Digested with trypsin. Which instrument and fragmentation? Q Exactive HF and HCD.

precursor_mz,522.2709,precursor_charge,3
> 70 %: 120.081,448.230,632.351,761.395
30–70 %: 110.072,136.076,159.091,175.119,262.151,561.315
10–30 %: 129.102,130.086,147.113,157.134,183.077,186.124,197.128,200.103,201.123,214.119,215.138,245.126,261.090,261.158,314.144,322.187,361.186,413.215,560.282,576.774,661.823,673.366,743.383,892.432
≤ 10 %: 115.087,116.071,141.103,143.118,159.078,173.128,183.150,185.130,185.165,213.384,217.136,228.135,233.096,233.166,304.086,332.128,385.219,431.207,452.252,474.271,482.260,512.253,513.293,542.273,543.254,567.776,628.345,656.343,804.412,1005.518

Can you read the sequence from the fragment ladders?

At charge 3+, a precursor m/z of 522.2709 gives a neutral mass of 1563.791 Da.

y series, read from the C-terminus, beginning at water plus a proton (19.018):
y1 175.119: +156.101 = R
y2 262.151: +87.032 = S
y3 448.230: +186.079 = W
y4 561.315: +113.085 = L/I
y5 632.351: +71.036 = A
y6 761.395: +129.044 = E
y7 892.432: +131.037 = M
y8 1005.518: +113.086 = L/I
End of the y ladder to MH+: 559.28 = an open gap

b ladder as read from the N-terminus, with a proton (1.007) as the base:
b2 200.103: +199.096 = a gap, perhaps A + Q
b3 314.144: +114.041 = N
b4 413.215: +99.071 = V
b5 560.282: +147.067 = F
b6 673.366: +113.084 = L/I
b7 804.412: +131.046 = M

That gives (199.096 Da)NVFLMEALWSR; these steps do not settle the rest. L is written for L/I.

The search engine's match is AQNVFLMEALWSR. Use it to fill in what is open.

AQ accounts for the 199.096 gap (calc. 199.096).
Total: 1563.787 Da calculated, 1563.791 Da from the precursor.

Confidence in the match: 0.99
Peak assignments:
y1	175.12
y2	262.15
y3	448.23
y4	561.32
y5	632.35
y6	761.40
y7	892.43
y8	1005.52
b2	200.10
b3	314.14
b4	413.22
b5	560.28
b6	673.37
b7	804.41
y2-NH3	245.13
y3-NH3	431.21
y6-H2O	743.38
b2-NH3	183.08
b5-H2O	542.27
b5-NH3	543.25
b6-NH3	656.34
a4	385.22
int(AL-CO)	157.13
int(AL)	185.13
int(NV-CO)	186.12
int(NV)	214.12
int(ME-CO)	233.10
int(FL-CO)	233.17
int(ME)	261.09
int(FL)	261.16
int(MEA)	332.13
int(NVF)	361.19
int(NVFL)	474.27
imm F	120.08
imm W	159.09